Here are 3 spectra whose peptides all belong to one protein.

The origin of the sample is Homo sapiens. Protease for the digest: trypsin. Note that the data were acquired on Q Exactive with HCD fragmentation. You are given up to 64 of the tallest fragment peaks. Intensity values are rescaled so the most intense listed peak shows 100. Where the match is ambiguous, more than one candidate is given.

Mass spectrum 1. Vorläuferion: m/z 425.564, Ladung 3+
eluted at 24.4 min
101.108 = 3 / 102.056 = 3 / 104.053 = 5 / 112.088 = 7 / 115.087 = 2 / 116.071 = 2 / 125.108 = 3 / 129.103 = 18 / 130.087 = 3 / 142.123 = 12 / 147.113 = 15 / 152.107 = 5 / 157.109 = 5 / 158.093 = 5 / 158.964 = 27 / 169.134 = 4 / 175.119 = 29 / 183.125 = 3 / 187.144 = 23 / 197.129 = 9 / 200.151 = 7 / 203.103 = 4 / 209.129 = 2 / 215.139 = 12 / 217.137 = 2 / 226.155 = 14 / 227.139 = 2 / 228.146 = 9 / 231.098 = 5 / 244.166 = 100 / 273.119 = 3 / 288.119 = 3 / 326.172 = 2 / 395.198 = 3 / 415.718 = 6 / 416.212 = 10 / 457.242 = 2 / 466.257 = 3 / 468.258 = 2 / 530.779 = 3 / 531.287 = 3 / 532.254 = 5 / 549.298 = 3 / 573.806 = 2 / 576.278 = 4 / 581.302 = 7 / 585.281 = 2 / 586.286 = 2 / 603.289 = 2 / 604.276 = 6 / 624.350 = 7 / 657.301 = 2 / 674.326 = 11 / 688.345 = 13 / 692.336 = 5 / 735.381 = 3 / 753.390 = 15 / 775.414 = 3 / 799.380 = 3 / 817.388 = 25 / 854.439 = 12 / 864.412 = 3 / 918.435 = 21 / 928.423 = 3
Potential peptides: {"LTEGVLM(+15.99)RDPK": "99%"}
Assignments:
y1: 147.11
y2: 244.17
y6: 775.41
y8²⁺: 466.26
y9²⁺: 530.78
y10²⁺: 581.30
b2: 215.14
y1-H2O: 129.10
y1-NH3: 130.09
y2-H2O: 226.16
y2-NH3: 227.14
b2-H2O: 197.13
b3-H2O: 326.17
a2: 187.14
int. TEG: 288.12
int. LM(+15.99)RD: 532.25
imm. K: 101.11
imm. E: 102.06
imm. M: 104.05
imm. R-NH3: 112.09

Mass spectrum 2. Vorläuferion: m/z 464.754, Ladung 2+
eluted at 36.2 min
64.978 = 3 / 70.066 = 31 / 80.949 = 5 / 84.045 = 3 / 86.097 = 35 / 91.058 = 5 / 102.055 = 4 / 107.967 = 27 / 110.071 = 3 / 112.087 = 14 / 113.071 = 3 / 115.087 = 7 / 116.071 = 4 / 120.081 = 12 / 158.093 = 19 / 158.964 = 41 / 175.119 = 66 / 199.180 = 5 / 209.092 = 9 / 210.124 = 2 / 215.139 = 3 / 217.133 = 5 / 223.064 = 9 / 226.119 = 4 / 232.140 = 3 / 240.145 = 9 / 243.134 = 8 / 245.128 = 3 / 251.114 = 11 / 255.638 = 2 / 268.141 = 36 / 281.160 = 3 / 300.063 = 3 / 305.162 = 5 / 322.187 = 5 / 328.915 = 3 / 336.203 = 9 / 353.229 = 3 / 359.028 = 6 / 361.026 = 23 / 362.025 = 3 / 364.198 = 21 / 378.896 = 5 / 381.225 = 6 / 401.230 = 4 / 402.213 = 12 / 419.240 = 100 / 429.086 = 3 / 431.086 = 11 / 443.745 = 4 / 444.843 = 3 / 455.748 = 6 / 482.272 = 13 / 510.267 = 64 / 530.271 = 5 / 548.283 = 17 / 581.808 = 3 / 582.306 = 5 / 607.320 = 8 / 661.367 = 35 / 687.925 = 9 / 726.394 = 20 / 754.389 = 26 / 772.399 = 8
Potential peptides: {"(-17.03)-QRLEPFR": "99%"}
Assignments:
y1: 175.12
y2: 322.19
y3: 419.24
y4: 548.28
y5: 661.37
b2: 268.14
b3: 381.23
b4: 510.27
b4²⁺: 255.64
b5: 607.32
b6: 754.39
y1-NH3: 158.09
y2-NH3: 305.16
y3-H2O: 401.23
y3-NH3: 402.21
y4-H2O: 530.27
b2-NH3: 251.11
b3-NH3: 364.20
a1: 84.05
a2: 240.15
a3: 353.23
a4: 482.27
a6: 726.39
prec-H2O²⁺: 455.75
int. LE-CO: 215.14
int. PF-CO: 217.13
int. LE: 243.13
int. PF: 245.13
imm. P: 70.07
imm. L/I: 86.10
imm. E: 102.06
imm. R-NH3: 112.09
imm. F: 120.08

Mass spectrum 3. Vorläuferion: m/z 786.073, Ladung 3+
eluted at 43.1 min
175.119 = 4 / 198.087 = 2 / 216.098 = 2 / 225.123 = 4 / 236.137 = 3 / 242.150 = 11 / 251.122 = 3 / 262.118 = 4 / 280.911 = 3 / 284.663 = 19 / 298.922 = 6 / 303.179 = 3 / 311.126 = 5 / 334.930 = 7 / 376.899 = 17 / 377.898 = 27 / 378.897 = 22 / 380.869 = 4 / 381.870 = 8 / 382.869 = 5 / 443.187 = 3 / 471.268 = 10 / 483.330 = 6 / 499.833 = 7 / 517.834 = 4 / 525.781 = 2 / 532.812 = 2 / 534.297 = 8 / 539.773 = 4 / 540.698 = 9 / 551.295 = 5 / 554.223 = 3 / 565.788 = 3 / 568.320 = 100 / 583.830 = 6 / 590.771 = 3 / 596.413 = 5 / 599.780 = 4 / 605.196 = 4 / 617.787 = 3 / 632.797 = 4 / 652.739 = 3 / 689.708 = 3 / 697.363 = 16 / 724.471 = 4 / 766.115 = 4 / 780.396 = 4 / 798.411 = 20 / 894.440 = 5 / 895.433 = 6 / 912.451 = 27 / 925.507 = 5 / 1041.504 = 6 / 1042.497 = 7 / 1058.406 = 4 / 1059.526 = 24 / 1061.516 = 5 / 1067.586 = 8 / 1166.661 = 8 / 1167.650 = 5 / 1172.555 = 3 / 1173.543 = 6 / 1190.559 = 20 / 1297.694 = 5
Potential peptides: {"LQKLLQDNNVMFNTEPPAGAR": "99%"}
Assignments:
y1: 175.12
y3: 303.18
y5: 471.27
y5²⁺: 236.14
y6: 568.32
y6²⁺: 284.66
y7: 697.36
y8: 798.41
y9: 912.45
y10: 1059.53
y11: 1190.56
b2: 242.15
b4: 483.33
b5: 596.41
b6: 724.47
b9: 1067.59
b9²⁺: 534.30
b10: 1166.66
b10²⁺: 583.83
b11: 1297.69
y6-NH3: 551.30
y9-H2O: 894.44
y9-NH3: 895.43
y10-H2O: 1041.50
y10-NH3: 1042.50
y11-H2O: 1172.56
y11-NH3: 1173.54
b2-NH3: 225.12
b9-NH3²⁺: 525.78
prec-NH3³⁺: 780.40
int. NT-H2O: 198.09
int. NT: 216.10
int. FN: 262.12
int. DNNV: 443.19

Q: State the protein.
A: E3 ubiquitin-protein ligase RNF31 (RNF31, Q96EP0).

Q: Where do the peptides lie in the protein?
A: QRLEPFR (615-621), LTEGVLMRDPK (785-795), LQKLLQDNNVMFNTEPPAGAR (942-962).

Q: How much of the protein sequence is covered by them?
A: Covered residues: 39/1072 (4%).